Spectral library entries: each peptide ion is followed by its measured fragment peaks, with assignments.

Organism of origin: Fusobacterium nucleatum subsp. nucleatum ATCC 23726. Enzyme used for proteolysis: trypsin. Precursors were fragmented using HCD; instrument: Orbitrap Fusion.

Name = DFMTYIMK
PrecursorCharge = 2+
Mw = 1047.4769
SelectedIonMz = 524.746
| m/z | RelativeIntensity | ion |
| ---: | ---: | ---: |
| 104.053 | 8.5 | immonium M |
| 120.081 | 24.3 | immonium F |
| 129.102 | 7.0 | y(1)-H2O |
| 130.065 | 3.8 |  |
| 130.086 | 4.8 | y(1)-NH3 |
| 136.076 | 11.3 | immonium Y |
| 147.113 | 11.5 | y(1) |
| 160.079 | 1.5 |  |
| 172.076 | 3.3 |  |
| 173.448 | 1.5 |  |
| 173.458 | 1.5 |  |
| 175.087 | 13.3 |  |
| 190.086 | 5.2 |  |
| 203.118 | 3.1 |  |
| 205.101 | 1.7 | internal MT-CO |
| 215.085 | 5.9 | internal MT-H2O |
| 217.097 | 8.3 |  |
| 217.137 | 2.2 | internal IM-CO |
| 218.082 | 2.9 |  |
| 233.096 | 4.8 | internal MT |
| 235.108 | 100.0 | a(2) |
| 237.124 | 6.5 | internal TY-CO |
| 245.092 | 2.9 | b(2)-H2O |
| 245.132 | 1.3 | internal IM |
| 249.160 | 5.9 | internal YI-CO |
| 251.122 | 2.4 |  |
| 260.143 | 2.9 | y(2)-H2O |
| 263.103 | 12.0 | b(2) |
| 265.119 | 14.6 | internal TY |
| 277.155 | 3.7 | internal YI |
| 278.154 | 24.7 | y(2) |
| 350.154 | 1.4 |  |
| 378.149 | 23.7 | internal MTY-H2O |
| 378.203 | 8.6 | internal TYI |
| 391.238 | 10.2 | y(3) |
| 396.159 | 14.8 | internal MTY |
| 477.181 | 1.3 | b(4)-H2O |
| 481.248 | 5.2 |  |
| 491.233 | 1.8 |  |
| 509.243 | 5.7 | internal MTYI |
| 554.301 | 7.1 | y(4) |
| 655.349 | 13.3 | y(5) |
| 768.379 | 2.3 | y(6)-H2O |
| 786.390 | 12.8 | y(6) |
//
Certainty: 99%